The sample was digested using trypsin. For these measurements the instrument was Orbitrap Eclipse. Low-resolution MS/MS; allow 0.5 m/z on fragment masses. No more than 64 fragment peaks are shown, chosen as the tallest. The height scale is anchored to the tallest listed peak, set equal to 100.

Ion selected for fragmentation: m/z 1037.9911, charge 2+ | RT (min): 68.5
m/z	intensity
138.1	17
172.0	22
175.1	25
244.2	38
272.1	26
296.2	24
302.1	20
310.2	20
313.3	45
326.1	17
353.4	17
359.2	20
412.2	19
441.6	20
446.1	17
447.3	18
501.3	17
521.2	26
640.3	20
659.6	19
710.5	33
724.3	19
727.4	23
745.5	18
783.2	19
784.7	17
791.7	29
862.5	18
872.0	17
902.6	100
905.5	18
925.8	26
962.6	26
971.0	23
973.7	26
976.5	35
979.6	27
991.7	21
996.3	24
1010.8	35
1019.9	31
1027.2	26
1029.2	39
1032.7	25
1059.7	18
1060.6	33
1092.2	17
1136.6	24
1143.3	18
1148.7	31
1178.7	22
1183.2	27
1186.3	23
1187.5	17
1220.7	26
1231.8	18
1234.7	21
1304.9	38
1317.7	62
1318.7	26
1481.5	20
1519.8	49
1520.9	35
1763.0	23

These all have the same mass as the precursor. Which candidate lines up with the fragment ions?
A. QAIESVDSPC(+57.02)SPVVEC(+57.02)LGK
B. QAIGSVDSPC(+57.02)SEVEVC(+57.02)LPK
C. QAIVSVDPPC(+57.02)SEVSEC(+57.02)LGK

Option B.

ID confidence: confident
Peak annotations:
* 244.2 = y2
* 296.2 = b3-NH3
* 313.3 = b3
* 353.4 = b4-NH3
* 659.6 = y11²⁺
* 727.4 = y6-H2O
* 745.5 = y6
* 973.7 = y8
* 1029.2 = precursor-H2O²⁺
* 1060.6 = y9
* 1220.7 = y10
* 1317.7 = y11
* 1318.7 = y11 M+1
* 1519.8 = y13
* 1520.9 = y13 M+1
* 1763.0 = y16